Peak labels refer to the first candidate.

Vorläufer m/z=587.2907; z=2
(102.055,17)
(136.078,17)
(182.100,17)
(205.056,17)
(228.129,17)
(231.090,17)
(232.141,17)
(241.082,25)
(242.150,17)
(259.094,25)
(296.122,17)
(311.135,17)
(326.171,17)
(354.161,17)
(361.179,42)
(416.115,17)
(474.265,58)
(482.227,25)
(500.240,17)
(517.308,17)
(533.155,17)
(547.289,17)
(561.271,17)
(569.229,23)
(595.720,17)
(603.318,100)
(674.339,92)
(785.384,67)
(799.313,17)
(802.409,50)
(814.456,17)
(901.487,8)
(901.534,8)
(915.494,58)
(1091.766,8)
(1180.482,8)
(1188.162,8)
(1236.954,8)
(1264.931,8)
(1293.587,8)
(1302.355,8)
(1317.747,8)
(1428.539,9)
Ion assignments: 232.141 [y2+ +GR], 361.179 [y3+ +E], 474.265 [y4+ +L], 603.318 [y5+ +E], 674.339 [y6+ +A], 802.409 [y7+ +Q], 915.494 [y8+ +L], 259.094 [b2+ +EE], 500.240 [b4+ +LQ], 785.384 [y7-NH3+], 241.082 [b2-H2O+], 354.161 [b3-H2O+], 482.227 [b4-H2O+], 102.055 [a1+], 242.150 [int(LQ)]
Likeliest peptide: EELQAELEGR
P(correct): 0.99
Mods: none | Chemical formula: C48H80N14O20 | Calculated mass: 1172.5673 Da | Observed mass: 1172.567 Da

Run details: The sample analysed here came from Arabidopsis thaliana. The study examines how the Raf-like kinases Raf36 and Raf22, which act downstream of SnRK2 kinases, shape abscisic acid (ABA) signalling in Arabidopsis. Phosphoproteomes of wild-type and raf22raf36-1 double mutant plants were compared to find proteins phosphorylated downstream of these kinases. The proteins were cleaved with trypsin. Mass spectrometer used: TripleTOF 5600.